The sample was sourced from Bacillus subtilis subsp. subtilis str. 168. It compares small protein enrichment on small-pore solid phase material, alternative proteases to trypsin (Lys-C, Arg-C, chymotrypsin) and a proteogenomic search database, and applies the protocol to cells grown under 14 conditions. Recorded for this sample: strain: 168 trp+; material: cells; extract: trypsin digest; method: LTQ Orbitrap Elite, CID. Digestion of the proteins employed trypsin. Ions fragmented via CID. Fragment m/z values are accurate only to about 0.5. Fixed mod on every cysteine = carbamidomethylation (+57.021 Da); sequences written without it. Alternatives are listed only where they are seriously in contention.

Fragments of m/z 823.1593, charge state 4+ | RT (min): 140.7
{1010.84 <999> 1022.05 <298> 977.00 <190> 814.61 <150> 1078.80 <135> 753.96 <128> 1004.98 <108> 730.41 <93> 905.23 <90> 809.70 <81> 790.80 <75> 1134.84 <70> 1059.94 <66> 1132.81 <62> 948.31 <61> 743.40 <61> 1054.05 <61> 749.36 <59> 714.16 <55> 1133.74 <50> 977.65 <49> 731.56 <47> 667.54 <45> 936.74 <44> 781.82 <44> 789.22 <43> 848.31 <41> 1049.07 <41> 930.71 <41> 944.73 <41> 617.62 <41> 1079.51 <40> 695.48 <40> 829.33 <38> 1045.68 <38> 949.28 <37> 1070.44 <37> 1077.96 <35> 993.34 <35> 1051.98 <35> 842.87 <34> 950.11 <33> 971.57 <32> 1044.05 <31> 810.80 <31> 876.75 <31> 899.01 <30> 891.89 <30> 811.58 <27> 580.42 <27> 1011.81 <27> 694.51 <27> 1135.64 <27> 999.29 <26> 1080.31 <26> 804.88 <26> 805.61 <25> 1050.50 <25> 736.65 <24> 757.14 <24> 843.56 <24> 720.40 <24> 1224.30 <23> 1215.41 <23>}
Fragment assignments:
ion	m/z
y6	730.41
y6 iso1	731.56
y7	843.56
y24³⁺	905.23
y26³⁺	977.00
y27³⁺ or b27³⁺	1010.84
y9	1045.68
Top candidate: LFTSESVTEGHPDKICDQISDSILDEILK, probable, 90%
Mods: only the fixed ones
Mass error: +0.3 ppm
Protein: S-adenosylmethionine synthase (metK, P54419)
Protein's organism: Bacillus subtilis
Precursor neutral mass: 3288.608 Da